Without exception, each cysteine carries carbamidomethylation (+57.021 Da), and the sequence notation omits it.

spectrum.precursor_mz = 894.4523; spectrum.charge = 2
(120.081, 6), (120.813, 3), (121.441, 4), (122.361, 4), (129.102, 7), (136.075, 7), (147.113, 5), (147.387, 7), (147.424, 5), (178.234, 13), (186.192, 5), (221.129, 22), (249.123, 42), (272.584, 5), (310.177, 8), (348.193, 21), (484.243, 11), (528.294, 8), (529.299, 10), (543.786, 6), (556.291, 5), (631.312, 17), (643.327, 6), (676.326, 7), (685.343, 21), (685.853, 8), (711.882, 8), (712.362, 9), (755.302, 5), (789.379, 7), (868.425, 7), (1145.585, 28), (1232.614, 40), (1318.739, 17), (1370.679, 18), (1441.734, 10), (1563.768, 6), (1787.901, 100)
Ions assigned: 147.113 y1 +K, 310.177 y2 +Y, 484.243 y4 +SS, 631.312 y5 +F, 789.379 y7 +SA, 1145.585 y11, 1232.614 y12 +S, 685.343 y13++ +H, 249.123 b2 +TF, 348.193 b3 +V, 556.291 b5 +AH, 643.327 b6 +S, 543.786 b11++, 129.102 y1-H2O, 868.425 b9-H2O, 221.129 a2, 528.294 a5, 1787.901 precursor, 120.081 imm. F, 136.075 imm. Y
Top hit: TFVAHSGSVLSAFSSYK
Est. probability: 0.99
Modifications: none | Calculated monoisotopic mass: 1786.8890 Da | Share of listed intensity explained: 72% | Bond coverage: 11 of 16 | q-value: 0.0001 | Order not fixed by the main ion series: T1-F2, G7-L10

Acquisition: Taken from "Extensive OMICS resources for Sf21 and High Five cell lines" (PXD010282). Species listed for the study: Spodoptera frugiperda and Trichoplusia ni. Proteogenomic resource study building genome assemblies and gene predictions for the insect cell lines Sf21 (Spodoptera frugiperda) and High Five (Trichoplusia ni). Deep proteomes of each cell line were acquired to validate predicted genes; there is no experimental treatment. Sample details: strain: High Five; material: cells; extract: tryptic peptides, high pH reversed-phase prefractionated; method: MaxQuant Andromeda peak list, HCD FTMS. The proteins had been digested by trypsin. The peak lists were processed by MaxQuant, which moves fragments of known charge to their 1+ m/z.